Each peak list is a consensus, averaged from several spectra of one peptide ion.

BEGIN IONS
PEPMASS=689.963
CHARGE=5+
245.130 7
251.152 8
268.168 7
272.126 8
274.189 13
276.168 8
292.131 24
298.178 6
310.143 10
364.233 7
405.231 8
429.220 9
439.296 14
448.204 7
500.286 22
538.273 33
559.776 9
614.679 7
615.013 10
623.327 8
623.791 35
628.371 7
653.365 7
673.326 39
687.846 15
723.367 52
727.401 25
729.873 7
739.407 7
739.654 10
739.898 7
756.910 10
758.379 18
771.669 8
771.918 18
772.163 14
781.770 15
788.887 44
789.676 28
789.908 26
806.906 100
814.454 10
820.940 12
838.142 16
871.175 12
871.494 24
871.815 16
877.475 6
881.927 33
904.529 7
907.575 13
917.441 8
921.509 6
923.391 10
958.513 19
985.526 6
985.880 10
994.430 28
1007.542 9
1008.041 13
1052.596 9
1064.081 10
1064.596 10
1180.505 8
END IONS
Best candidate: AGYAEDEVVAVSKLGDIEYREVPVEVKPEVR (confidence 0.90)
Modifications: none
Theoretical neutral mass: 3444.7777 Da
Matched intensity: 19%
Cleavages seen: 13 of 30
Order not shown by the fragments: A1-Y3, A4-E5, D6-V8, V11-K13, G15-D16, I17-V22, P23-E25, P28-E29, V30-R31
Annotation:
mz,ion
274.189,y2
500.286,y4
628.371,y5
364.233,y6^2
1052.596,y9
921.509,y15^2
614.679,y15^3
1007.542,y17^2
1064.081,y18^2
814.454,y21^3
838.142,y22^3
871.175,y23^3
985.526,y26^3
292.131,b3
615.013,y15^3+i
1008.041,y17^2+i
1064.596,y18^2+i

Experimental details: Source organism: Escherichia coli. The experiment used HCD for fragmentation.